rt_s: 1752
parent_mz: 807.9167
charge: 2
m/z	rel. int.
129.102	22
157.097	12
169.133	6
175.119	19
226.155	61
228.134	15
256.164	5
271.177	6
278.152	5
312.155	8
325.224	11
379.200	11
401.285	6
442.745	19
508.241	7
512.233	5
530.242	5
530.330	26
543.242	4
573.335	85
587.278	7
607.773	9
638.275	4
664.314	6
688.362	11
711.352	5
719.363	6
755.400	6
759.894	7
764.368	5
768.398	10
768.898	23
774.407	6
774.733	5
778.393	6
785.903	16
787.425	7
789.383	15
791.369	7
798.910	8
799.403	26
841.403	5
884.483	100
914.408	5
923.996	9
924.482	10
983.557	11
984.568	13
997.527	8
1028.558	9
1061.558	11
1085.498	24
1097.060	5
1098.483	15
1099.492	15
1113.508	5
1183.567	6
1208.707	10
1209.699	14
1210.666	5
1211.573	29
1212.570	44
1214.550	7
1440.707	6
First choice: TREAEHVFDELLR
Reliability: 90%
Not ruled out: none found
Elemental formula: C70H111N21O23; Calculated monoisotopic mass: 1613.8162 Da; Mass error: +1.7 ppm; Matched intensity: 18%; Backbone bonds with an ion: 5 of 12; Organism: Akkermansia muciniphila
Ion assignments:
- y1, 175.119
- y2-NH3, 271.177
- y3, 401.285
- y4, 530.330
- b5, 587.278
- b10(2+), 607.773
- b11(2+), 664.314
- y6-H2O, 774.407
- parent-H2O(2+), 798.910
- parent-NH3(2+), 799.403
- y8, 1028.558
- b9, 1085.498
- b10, 1214.550
- b12, 1440.707
Another precursor seems to contribute: VGAAGAFHEEELPKVPVDPTSLR, charge 3, m/z 807.09; its peaks: b2 157.097, b3 228.134, y5 573.335, y6 688.362, b8 711.352, y7 787.425, y8 884.483, y9 983.557, b11 1098.483, b12 1211.573

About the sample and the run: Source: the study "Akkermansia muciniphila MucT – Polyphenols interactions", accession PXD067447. The sample comes from Akkermansia muciniphila ATCC BAA-835. The sample: strain: MucT (ATCC BAA-835); material: cells; medium: basal medium; treatment: vehicle control; time: 21 h. The protease used was trypsin. The instrument in this experiment was Orbitrap Exploris 480; ions were fragmented by HCD.